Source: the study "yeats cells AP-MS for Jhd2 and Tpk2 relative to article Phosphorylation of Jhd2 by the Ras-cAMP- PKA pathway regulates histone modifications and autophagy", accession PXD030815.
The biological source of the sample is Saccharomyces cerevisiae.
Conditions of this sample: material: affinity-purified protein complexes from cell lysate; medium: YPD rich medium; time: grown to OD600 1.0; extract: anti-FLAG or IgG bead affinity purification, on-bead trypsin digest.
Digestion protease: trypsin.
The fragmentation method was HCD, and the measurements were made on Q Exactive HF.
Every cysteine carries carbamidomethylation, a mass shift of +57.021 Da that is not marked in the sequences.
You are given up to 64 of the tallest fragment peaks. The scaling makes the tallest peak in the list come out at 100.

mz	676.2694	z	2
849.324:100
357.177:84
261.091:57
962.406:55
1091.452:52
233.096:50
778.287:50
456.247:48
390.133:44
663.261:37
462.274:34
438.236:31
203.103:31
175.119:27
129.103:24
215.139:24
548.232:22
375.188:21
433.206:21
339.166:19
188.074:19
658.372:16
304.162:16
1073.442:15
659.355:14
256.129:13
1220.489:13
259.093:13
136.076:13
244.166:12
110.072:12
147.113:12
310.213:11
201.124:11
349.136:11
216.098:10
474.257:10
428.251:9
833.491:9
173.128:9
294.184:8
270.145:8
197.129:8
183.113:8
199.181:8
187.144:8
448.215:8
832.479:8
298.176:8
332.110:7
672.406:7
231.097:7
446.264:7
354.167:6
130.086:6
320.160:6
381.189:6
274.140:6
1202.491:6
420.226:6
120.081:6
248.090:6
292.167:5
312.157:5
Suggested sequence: MEELADDDEER
Assignment confidence: 99%
Mods: none
Molecular formula: C52H82N14O26S
Monoisotopic mass: 1350.5245 Da
Mass error: -0.2 ppm
Protein: Large ribosomal subunit protein uL18 (RPL5, P26321)
Protein positions: 208-218
Organism: Saccharomyces cerevisiae
Stretches of unproven order: none
Peak labels:
849.324:100 y7
357.177:84 none
261.091:57 b2
962.406:55 y8
1091.452:52 y9
233.096:50 a2
778.287:50 y6
456.247:48 none
390.133:44 b3
663.261:37 y5
462.274:34 none
438.236:31 none
203.103:31 none
175.119:27 y1
129.103:24 none
215.139:24 none
548.232:22 y4
375.188:21 none
433.206:21 y3
339.166:19 none
188.074:19 none
658.372:16 none
304.162:16 y2
1073.442:15 y9-H2O
659.355:14 none
256.129:13 none
1220.489:13 y10
259.093:13 internal EE
136.076:13 none
244.166:12 none
110.072:12 none
147.113:12 none
310.213:11 none
201.124:11 none
349.136:11 none
216.098:10 none
474.257:10 none
428.251:9 none
833.491:9 none
173.128:9 none
294.184:8 none
270.145:8 none
197.129:8 none
183.113:8 none
199.181:8 none
187.144:8 none
448.215:8 none
832.479:8 none
298.176:8 none
332.110:7 none
672.406:7 none
231.097:7 internal EE-CO
446.264:7 none
354.167:6 none
130.086:6 none
320.160:6 none
381.189:6 none
274.140:6 none
1202.491:6 y10-H2O
420.226:6 none
120.081:6 none
248.090:6 none
292.167:5 none
312.157:5 none